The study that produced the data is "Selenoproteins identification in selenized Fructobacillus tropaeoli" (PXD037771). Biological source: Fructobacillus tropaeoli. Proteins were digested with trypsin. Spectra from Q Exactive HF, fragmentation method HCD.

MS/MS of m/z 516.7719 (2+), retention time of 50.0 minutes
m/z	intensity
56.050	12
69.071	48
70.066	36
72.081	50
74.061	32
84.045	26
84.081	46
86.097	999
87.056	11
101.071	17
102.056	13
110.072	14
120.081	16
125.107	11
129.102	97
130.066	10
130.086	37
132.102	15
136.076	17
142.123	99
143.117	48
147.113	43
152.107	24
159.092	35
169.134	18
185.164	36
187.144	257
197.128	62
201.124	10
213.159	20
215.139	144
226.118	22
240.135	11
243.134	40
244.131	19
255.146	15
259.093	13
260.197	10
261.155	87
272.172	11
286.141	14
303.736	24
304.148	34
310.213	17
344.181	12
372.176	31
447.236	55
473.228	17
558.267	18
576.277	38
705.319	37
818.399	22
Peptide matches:
* ITLEEWNK (prob. 99%)
Modified residues: none
Calculated monoisotopic mass: 1031.5288 Da
Precursor mass error: +0.5 ppm
Matched intensity: 77%
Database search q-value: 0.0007
Annotated peaks: 74.061 -> imm. T; 84.045 -> imm. E-H2O; 84.081 -> imm. K-NH3; 86.097 -> imm. L/I; 87.056 -> imm. N; 102.056 -> imm. E; 129.102 -> y(1)-H2O; 130.086 -> y(1)-NH3; 147.113 -> y(1); 159.092 -> imm. W; 187.144 -> a(2); 197.128 -> b(2)-H2O; 215.139 -> b(2); 243.134 -> LE internal; 244.131 -> y(2)-NH3; 259.093 -> EE internal; 261.155 -> y(2); 310.213 -> b(3)-H2O; 344.181 -> TLE internal; 372.176 -> LEE internal; 447.236 -> y(3); 558.267 -> y(4)-H2O; 576.277 -> y(4); 705.319 -> y(5); 818.399 -> y(6)